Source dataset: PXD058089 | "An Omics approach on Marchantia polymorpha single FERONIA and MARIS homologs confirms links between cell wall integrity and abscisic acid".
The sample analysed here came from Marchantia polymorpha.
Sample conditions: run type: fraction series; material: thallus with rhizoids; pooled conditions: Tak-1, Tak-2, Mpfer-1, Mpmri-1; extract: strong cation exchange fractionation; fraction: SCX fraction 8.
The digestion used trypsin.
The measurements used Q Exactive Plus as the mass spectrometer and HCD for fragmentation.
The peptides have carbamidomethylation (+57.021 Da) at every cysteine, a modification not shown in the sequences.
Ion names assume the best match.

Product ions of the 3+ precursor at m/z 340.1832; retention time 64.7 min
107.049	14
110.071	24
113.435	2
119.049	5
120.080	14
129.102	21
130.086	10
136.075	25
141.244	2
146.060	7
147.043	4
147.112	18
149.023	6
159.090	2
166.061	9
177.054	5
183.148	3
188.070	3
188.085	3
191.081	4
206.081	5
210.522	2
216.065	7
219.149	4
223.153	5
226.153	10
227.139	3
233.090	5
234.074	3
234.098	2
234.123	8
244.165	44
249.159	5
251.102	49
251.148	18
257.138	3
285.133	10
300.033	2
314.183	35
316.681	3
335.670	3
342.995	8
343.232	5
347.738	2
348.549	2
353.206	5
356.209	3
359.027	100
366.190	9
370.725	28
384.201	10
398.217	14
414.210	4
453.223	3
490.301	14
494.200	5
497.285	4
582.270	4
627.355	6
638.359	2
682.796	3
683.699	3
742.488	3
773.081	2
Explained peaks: [(110.07, "imm. H"), (120.08, "imm. F"), (129.10, "y1-18"), (130.09, "y1-17"), (136.08, "imm. Y"), (147.11, "y1"), (223.15, "int. LH-28"), (226.15, "y2-18"), (227.14, "y2-17"), (244.17, "y2"), (251.10, "a2"), (251.15, "int. LH"), (257.14, "int. HF-28"), (285.13, "int. HF"), (314.18, "y5^2"), (343.23, "y3"), (370.73, "y6^2"), (384.20, "int. HFV"), (398.22, "int. LHF"), (414.21, "int. YLH"), (490.30, "y4"), (497.29, "int. LHFV"), (627.36, "y5")]
Best candidate: DYLHFVPK (prob. 0.99)
Mods: none; Chemical formula: C50H71N11O12; Bonds covered: 6 of 7; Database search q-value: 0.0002